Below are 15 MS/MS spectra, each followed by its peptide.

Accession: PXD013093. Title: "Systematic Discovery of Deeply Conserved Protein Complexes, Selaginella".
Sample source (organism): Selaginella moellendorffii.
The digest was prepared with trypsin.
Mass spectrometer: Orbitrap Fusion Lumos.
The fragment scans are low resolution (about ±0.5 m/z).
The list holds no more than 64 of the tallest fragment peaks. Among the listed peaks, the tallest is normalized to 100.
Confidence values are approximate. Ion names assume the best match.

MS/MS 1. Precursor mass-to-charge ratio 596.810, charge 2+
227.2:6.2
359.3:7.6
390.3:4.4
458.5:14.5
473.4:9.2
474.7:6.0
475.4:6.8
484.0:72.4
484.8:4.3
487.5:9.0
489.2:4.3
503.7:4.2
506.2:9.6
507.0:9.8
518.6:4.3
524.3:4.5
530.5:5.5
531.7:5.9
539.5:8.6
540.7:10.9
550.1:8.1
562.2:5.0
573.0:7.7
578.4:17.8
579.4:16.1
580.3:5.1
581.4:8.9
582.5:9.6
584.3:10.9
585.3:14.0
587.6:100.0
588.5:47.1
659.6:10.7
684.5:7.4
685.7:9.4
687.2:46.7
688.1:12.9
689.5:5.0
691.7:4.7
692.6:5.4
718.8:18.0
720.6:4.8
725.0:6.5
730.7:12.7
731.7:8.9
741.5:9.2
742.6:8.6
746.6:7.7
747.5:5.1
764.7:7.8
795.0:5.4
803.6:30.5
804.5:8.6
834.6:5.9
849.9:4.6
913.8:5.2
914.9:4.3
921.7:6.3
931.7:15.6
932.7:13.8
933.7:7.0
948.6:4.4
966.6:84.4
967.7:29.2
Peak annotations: y3 +SPR = 359.3, y4 +N = 473.4, y5 +W = 659.6, y6 +S = 746.6, y7 +G = 803.6, y8 +Y = 966.6, y8(2+) = 484.0, y9(2+) +L = 540.7, b2 +IL = 227.2, b3 +Y = 390.3, b6 +GSW = 720.6, b7 +N = 834.6, b8 +S = 921.7, y8-H2O = 948.6, precursor-H2O(2+) = 587.6, y7 isotope = 804.5, y8 isotope = 967.7
First choice: ILYGSWNSPR [99%]
Protein's organism: Selaginella moellendorffii
Stretches of unproven order: P9-R10

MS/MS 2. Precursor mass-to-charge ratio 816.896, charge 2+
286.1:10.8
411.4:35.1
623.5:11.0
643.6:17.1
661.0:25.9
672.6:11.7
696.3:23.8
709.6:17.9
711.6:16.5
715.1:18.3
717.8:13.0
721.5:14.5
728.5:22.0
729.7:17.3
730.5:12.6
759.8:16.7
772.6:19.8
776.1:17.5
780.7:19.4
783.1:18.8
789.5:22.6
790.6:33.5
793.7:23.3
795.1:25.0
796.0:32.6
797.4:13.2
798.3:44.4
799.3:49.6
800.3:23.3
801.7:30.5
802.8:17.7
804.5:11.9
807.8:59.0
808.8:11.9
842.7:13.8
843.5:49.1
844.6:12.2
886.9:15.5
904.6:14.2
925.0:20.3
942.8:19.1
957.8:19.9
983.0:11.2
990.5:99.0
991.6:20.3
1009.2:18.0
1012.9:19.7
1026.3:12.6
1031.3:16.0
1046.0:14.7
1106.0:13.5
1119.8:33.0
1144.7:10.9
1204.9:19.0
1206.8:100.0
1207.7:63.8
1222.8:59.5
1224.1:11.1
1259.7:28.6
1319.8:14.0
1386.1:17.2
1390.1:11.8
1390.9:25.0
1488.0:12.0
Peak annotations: y3 +YTK = 411.4, y6 +M(ox)AV = 728.5, y7 +D = 843.5, y8 +F = 990.5, y9 +E = 1119.8, y10 +S = 1206.8, y11 +L = 1319.8, y12 +A = 1390.9, y12(2+) = 696.3, b6 = 643.6, b7 +F = 790.6, b11 = 1222.8, y6-NH3 = 711.6, b7-H2O = 772.6, a3 = 286.1, precursor-H2O(2+) = 807.8, y7 isotope = 844.6, y8 isotope = 991.6, y10 isotope = 1207.7
First choice: IEALSEFDM(ox)AVYTK [99%]
Stretches of unproven order: I1-E2, M9-V11, Y12-K14

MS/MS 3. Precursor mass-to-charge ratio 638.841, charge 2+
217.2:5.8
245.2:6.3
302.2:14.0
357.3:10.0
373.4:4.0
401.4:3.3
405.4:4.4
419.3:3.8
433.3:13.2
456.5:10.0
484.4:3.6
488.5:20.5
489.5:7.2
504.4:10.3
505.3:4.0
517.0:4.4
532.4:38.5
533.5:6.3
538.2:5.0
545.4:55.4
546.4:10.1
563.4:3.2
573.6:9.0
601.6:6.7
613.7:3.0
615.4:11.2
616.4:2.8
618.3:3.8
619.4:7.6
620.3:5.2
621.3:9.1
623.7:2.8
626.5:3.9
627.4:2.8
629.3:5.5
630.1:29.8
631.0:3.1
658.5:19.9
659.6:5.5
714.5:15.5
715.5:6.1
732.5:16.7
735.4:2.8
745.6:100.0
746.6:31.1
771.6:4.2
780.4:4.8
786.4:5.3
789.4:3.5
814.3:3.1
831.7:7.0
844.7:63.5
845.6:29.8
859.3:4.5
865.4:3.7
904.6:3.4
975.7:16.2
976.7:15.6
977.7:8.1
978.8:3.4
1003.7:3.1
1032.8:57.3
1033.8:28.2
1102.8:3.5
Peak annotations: y3 +VVR = 373.4, y4 +D = 488.5, y5 +G = 545.4, y6 +I = 658.5, y7 +S = 745.6, y8 +V = 844.7, y9 +M = 975.7, y10 +G = 1032.8, y10(2+) = 517.0, y11(2+) +L = 573.6, b2 +ML = 245.2, b3 +G = 302.2, b4 +M = 433.3, b5 +V = 532.4, b6 +S = 619.4, b7 +I = 732.5, b8 +G = 789.4, b9 +D = 904.6, b10 +V = 1003.7, b11 +V = 1102.8, b7-H2O = 714.5, b8-H2O = 771.6, a2 = 217.2, a4 = 405.4, a5 = 504.4, precursor-H2O(2+) = 630.1, y4 isotope = 489.5, b5 isotope = 533.5, y5 isotope = 546.4, y6 isotope = 659.6, b7-H2O isotope = 715.5, y7 isotope = 746.6, y8 isotope = 845.6, y10 isotope = 1033.8
First choice: MLGMVSIGDVVR [99%]
Stretches of unproven order: none

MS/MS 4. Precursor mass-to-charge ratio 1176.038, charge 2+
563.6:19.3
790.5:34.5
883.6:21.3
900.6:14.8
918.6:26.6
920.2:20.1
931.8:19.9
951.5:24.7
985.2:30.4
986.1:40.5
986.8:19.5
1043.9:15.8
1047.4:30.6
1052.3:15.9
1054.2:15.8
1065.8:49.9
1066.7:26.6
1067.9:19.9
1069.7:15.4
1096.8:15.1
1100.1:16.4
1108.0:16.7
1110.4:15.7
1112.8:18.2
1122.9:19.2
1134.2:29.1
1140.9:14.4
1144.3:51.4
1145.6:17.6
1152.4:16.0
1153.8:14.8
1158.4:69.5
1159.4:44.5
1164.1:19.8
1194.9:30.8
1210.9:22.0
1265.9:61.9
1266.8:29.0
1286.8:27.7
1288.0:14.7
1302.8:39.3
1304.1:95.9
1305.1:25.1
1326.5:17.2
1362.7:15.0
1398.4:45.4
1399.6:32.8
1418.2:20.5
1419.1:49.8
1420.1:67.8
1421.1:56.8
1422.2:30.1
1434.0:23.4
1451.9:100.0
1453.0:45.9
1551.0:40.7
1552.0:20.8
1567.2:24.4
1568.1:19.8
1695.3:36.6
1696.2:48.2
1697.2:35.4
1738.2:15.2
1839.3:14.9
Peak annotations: y5 = 563.6, y8 +GAV = 790.5, y9 +Q = 918.6, y10 +F = 1065.8, y11 +E = 1194.9, y12 +A = 1265.9, y13 +W = 1451.9, y14 +V = 1551.0, b8 = 900.6, b11 +WAE = 1286.8, b12 +F = 1434.0, b8-NH3 = 883.6, b9-NH3 = 1069.7, y20(2+) or b10-NH3 = 1140.9, y10 isotope = 1066.7, y12 isotope = 1266.8, y13 isotope = 1453.0, y14 isotope = 1552.0
First choice: ALDNNSWVWAEFQGAVEGDSR [90%]
Protein's organism: Selaginella moellendorffii
Stretches of unproven order: A1-W7, G14-V16, E17-R21

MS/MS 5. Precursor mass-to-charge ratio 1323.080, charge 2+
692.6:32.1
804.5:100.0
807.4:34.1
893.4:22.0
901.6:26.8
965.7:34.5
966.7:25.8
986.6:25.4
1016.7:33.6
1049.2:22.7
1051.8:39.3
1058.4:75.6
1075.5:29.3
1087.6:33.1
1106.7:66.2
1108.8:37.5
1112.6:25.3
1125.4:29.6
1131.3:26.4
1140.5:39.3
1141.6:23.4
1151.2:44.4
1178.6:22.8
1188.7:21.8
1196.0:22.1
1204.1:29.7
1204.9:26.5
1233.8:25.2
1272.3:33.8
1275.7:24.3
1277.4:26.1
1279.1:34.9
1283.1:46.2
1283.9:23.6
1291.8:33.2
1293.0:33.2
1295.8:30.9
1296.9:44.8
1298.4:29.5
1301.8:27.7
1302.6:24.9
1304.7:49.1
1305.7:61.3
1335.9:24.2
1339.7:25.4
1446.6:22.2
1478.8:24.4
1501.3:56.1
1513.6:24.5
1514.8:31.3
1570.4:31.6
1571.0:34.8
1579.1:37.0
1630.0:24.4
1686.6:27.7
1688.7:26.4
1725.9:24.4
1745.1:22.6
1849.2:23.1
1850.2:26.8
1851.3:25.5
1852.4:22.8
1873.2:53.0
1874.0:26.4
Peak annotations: y8 = 901.6, y9 +D = 1016.7, y10 +A = 1087.6, y11 +T = 1188.7, y12 +F = 1335.9, y14 +NE = 1579.1, y15 +F = 1725.9, y16 +F = 1873.2, y18(2+) +LE = 1058.4, y19(2+) +P = 1106.7, b14 = 1630.0, b15 +D = 1745.1, y16 isotope = 1874.0
First choice: GM(ox)QTPLEFFNEFTADTGNTSYMK [90%]
Stretches of unproven order: G1-T4, L6-E7, N10-E11, T16-K23

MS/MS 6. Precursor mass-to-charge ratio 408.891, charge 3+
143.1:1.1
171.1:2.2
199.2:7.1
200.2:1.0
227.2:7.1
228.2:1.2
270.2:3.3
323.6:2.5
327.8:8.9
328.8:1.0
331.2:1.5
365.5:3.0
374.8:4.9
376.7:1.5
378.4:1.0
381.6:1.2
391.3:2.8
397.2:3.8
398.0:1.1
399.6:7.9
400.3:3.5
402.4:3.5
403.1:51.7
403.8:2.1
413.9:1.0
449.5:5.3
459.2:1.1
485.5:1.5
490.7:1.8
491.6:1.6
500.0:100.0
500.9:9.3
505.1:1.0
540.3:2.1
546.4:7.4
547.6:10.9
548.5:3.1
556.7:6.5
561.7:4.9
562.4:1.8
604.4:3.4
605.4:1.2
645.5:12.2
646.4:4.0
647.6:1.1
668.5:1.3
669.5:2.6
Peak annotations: y4 = 402.4, y9(2+) = 449.5, y10(2+) +T = 500.0, y11(2+) +L = 556.7, b2 +LL = 227.2, y10-H2O(3+) = 327.8, y11-H2O(2+) = 547.6, a2 = 199.2, precursor-H2O(3+) = 403.1
First choice: LLTAASEHPSAK [99%]
Protein's organism: Selaginella moellendorffii
Stretches of unproven order: A4-H8, P9-K12

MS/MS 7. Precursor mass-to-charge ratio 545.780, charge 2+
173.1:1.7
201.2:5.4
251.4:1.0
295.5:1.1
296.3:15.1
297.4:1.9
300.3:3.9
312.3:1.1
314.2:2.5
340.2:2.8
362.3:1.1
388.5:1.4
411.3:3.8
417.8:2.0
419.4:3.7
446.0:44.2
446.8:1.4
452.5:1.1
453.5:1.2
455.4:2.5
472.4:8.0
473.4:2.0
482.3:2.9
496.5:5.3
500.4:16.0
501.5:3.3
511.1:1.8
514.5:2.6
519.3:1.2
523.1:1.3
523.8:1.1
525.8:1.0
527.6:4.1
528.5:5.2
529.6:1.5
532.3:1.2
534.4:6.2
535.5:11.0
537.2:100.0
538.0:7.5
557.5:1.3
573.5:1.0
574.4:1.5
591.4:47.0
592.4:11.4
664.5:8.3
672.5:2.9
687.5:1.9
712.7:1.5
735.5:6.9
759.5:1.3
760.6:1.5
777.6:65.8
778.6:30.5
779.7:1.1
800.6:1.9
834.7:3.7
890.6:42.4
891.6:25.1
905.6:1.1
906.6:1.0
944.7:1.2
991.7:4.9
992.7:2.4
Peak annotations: y4 = 419.4, y5 +D = 534.4, y6 +G = 591.4, y7 +W = 777.6, y8 +I = 890.6, y8(2+) = 446.0, y9 +T = 991.7, y9(2+) = 496.5, b2 +VT = 201.2, b3 +I = 314.2, b4 +W = 500.4, b6 +GD = 672.5, b4-H2O = 482.3, a4 = 472.4, b3-H2O or y6(2+) = 296.3, precursor-H2O(2+) = 537.2, b4 isotope = 501.5, y6 isotope = 592.4, y7 isotope = 778.6, y8 isotope = 891.6, y9 isotope = 992.7
First choice: VTIWGDGNTK [99%]
Stretches of unproven order: G7-K10

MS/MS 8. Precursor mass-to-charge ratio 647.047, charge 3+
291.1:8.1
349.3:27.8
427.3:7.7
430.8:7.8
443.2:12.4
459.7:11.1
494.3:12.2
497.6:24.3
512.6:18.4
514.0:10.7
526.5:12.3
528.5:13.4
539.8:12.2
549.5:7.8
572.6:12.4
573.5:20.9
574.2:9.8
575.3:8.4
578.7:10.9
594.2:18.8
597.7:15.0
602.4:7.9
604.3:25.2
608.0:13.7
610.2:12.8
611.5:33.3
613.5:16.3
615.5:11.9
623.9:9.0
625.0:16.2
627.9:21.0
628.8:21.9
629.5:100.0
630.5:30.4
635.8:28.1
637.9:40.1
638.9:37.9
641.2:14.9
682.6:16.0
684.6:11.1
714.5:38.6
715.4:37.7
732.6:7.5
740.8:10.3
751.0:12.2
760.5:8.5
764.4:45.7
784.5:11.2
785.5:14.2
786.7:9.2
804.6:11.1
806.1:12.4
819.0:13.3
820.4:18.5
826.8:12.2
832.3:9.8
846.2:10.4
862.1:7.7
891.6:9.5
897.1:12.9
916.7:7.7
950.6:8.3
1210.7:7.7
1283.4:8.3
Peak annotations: y5 = 572.6, y8 +AAA = 785.5, y11(2+) +AAV = 514.0, y14(2+) +SSG = 629.5, y17(2+) +VGI = 764.4, y18(2+) +L = 820.4, b7 = 682.6, b12(2+) = 528.5, b14(2+) +VA = 613.5, b16(2+) +AA = 684.6, b5-H2O = 494.3, y7 or y16(2+) = 714.5, precursor-H2O(3+) = 641.2, y8 isotope = 786.7
First choice: EGLLVGISSGAAVAAAIQIAK [99%]
Protein's organism: Selaginella moellendorffii
Stretches of unproven order: E1-L3, V5-I7, S8-G10, I17-K21

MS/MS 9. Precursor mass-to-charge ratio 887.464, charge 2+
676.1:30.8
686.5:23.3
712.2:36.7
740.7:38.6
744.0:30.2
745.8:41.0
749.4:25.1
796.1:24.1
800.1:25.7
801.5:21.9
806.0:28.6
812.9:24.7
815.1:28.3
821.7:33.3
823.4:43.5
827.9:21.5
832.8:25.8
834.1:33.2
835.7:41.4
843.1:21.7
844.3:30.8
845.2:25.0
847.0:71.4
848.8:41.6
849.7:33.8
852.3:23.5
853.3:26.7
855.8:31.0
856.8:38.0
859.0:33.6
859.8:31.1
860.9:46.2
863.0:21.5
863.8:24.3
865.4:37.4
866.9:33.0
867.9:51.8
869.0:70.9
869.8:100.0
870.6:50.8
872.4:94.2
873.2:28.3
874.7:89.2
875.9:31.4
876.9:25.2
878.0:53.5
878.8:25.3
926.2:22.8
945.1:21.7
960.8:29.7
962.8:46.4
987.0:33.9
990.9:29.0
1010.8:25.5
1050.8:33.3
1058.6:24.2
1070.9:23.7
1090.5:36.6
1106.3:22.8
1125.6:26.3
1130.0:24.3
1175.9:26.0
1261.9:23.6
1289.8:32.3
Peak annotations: y11 = 1289.8, b7 = 872.4, b10-H2O = 1125.6, b7 isotope = 873.2
First choice: EEIIMQKDVGIFHSK [90%]
Protein's organism: Selaginella moellendorffii
Stretches of unproven order: E1-I4, M5-K7, D8-K15

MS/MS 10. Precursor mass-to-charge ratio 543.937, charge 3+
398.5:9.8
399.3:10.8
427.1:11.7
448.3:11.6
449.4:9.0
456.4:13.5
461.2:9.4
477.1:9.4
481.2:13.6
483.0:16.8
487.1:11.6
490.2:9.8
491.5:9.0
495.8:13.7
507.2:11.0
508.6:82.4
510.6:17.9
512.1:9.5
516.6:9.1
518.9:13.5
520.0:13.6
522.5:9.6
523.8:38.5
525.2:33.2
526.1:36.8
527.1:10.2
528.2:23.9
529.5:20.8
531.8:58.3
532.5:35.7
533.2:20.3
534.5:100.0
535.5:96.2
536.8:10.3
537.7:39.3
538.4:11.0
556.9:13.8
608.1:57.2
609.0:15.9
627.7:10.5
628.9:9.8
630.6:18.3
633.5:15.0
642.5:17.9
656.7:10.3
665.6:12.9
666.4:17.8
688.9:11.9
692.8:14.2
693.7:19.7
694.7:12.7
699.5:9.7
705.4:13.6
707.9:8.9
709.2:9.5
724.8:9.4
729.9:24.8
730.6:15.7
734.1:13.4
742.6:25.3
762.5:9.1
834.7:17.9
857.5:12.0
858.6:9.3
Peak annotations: y4 = 448.3, y6 +FA = 666.4, y11(2+) = 608.1, y12(2+) +D = 665.6, y13(2+) +E = 729.9, b6 = 709.2, b9(2+) +SPA = 483.0, b12(2+) +FAT = 642.5, b14(2+) +LS = 742.6
First choice: GNEDHRSPAFATLSK [99%]
Stretches of unproven order: G1-N2, H5-R6, S7-A9, F10-A11, L13-S14

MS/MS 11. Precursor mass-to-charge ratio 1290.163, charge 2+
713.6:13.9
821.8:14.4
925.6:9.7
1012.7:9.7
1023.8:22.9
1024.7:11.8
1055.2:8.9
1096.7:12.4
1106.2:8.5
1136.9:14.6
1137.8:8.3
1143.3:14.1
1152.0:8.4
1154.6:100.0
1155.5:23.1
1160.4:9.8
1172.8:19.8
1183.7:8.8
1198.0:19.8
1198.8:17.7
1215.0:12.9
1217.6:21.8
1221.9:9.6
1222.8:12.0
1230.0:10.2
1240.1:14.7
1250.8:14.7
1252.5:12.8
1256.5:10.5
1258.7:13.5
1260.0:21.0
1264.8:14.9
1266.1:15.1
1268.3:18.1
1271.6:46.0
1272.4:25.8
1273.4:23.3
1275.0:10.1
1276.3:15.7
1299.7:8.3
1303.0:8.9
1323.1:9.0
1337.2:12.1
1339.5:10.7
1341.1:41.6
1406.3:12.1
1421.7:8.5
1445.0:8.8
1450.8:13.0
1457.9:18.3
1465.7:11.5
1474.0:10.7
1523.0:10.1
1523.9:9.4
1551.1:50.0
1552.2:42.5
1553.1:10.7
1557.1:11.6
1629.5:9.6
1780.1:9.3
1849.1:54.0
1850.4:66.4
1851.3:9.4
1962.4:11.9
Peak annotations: y8 = 821.8, y10 +TT = 1023.8, y11 +I = 1136.9, y13 +GF = 1341.1, y15 +PL = 1551.1, y18 +PSN = 1849.1, y19 +L = 1962.4, y22(2+) +PTM(ox) = 1154.6, y23(2+) +S = 1198.0, b15 = 1557.1, b7-H2O = 713.6, b10-NH3 = 1012.7, b12-H2O = 1221.9, b12-NH3 = 1222.8, y10 isotope = 1024.7, y11 isotope = 1137.8, y15 isotope = 1552.2
First choice: NASPTM(ox)LPSNPLGFITTGLFSAQAK [90%]
Stretches of unproven order: N1-A2, P4-M6, P8-N10, P11-L12, G13-F14, G18-K25

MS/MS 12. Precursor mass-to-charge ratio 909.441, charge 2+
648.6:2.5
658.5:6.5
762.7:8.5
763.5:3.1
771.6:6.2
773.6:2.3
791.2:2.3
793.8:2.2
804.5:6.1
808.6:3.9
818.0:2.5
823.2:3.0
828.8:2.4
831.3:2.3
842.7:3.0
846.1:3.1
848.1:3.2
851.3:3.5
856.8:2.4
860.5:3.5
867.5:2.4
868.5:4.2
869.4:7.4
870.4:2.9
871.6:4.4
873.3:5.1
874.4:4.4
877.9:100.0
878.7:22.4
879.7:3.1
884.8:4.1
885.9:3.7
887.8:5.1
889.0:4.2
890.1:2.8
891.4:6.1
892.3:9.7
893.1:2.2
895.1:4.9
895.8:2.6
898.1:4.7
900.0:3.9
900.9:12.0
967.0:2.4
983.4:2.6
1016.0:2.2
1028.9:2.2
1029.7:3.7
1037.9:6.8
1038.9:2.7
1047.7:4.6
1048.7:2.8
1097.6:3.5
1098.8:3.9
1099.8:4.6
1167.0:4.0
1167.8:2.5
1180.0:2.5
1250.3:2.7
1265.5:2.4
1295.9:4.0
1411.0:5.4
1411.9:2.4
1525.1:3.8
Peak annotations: y5 = 658.5, y6 +L = 771.6, y8 +EH = 1037.9, y9 +E = 1167.0, y10 +E = 1295.9, y11 +D = 1411.0, y12(2+) +L = 762.7, b8 = 1047.7, b7-H2O = 892.3, b8-H2O = 1029.7, precursor-H2O(2+) = 900.9, b7-H2O isotope = 893.1, y8 isotope = 1038.9, b8 isotope = 1048.7, y9 isotope = 1167.8, y11 isotope = 1411.9
First choice: FM(ox)LDEEEHLQELLR [99%]
Protein's organism: Selaginella moellendorffii
Stretches of unproven order: F1-M2, E7-H8, Q10-R14

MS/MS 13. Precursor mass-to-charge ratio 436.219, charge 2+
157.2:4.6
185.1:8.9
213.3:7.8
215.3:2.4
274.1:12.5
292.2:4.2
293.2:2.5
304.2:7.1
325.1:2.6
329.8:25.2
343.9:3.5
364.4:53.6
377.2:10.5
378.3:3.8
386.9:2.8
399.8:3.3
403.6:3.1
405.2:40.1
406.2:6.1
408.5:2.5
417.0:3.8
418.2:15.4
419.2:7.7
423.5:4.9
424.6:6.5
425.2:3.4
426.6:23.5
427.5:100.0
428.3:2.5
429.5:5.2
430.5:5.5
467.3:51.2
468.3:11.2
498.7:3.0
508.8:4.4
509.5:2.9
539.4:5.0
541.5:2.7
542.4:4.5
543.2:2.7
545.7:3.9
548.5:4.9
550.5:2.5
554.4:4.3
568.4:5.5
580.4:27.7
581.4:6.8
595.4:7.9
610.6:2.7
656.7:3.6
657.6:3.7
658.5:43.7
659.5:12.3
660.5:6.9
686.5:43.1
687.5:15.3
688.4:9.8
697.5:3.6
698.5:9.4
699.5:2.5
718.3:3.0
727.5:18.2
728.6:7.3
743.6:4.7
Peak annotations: y2 +ER = 304.2, y3 +Y = 467.3, y4 +L = 580.4, y5 +F = 727.5, y5(2+) = 364.4, b3 +GSF = 292.2, b4 +L = 405.2, b5 +Y = 568.4, b6 +E = 697.5, y1-H2O = 157.2, b3-H2O = 274.1, a4 = 377.2, precursor-H2O(2+) = 427.5, b4 isotope = 406.2, y3 isotope = 468.3, y4 isotope = 581.4, y5 isotope = 728.6
First choice: GSFLYER [98%]
Protein's organism: Selaginella moellendorffii
Stretches of unproven order: G1-S2

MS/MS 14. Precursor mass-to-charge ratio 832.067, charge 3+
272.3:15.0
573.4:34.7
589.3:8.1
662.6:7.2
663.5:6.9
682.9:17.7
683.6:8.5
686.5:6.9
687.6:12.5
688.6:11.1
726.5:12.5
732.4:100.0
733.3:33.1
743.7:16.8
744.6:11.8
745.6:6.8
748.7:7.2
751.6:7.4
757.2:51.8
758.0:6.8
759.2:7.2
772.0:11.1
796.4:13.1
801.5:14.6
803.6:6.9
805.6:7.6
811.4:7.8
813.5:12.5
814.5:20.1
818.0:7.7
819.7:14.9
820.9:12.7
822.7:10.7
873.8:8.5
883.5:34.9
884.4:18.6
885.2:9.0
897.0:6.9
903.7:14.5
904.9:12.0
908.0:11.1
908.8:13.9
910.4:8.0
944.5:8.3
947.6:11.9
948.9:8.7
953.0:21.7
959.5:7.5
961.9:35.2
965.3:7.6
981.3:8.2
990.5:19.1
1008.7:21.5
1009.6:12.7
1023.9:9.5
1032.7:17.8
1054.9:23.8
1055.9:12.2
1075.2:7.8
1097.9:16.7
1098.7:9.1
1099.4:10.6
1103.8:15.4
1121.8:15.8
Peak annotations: y2 +PR = 272.3, y5 +GED = 573.4, y6 +I = 686.5, y7 +G = 743.7, y8 +C(cam) = 903.7, y9 +E = 1032.7, y13(2+) = 687.6, y17(2+) = 908.0, b10 = 1008.7, b11 +I = 1121.8, b19(2+) = 961.9, b21(2+) +GE = 1054.9, y7-NH3 = 726.5, b7-H2O = 662.6, b11-H2O = 1103.8, b20-H2O(2+) = 981.3, b10 isotope = 1009.6
First choice: TASYGTVTNIINGGLEC(cam)GIGEDPR [90%]
Stretches of unproven order: T1-V7, T8-I10, N12-L15, G20-E21, P23-R24

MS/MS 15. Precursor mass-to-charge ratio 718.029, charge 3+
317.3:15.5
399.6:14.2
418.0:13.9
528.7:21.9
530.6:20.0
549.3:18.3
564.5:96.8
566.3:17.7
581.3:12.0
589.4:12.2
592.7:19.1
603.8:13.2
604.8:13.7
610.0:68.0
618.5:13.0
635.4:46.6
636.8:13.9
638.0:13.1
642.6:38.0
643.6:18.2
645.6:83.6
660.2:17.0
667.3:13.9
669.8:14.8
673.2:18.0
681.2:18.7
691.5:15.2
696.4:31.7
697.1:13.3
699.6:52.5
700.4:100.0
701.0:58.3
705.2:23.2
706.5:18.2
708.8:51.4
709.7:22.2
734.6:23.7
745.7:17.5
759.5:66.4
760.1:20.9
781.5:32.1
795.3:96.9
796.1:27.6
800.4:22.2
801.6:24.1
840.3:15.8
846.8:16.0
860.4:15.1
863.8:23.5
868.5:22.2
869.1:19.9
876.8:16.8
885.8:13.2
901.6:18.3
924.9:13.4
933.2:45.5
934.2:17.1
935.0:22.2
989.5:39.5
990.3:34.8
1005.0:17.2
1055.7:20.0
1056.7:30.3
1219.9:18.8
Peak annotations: y4 = 564.5, y5 +A = 635.4, y6 +V = 734.6, y9(2+) +YAE = 549.3, b9 = 1055.7, b9(2+) = 528.7, b10(2+) +Y = 610.0, b11(2+) +A = 645.6, b13(2+) +EV = 759.5, b14(2+) +A = 795.3, b15(2+) +F = 868.5, b16(2+) +E = 933.2, b17(2+) +L = 989.5, y5-NH3 = 618.5, b12-H2O(2+) = 701.0
First choice: HDIFTNDVLYAEVAFELR [99%]
Stretches of unproven order: H1-L9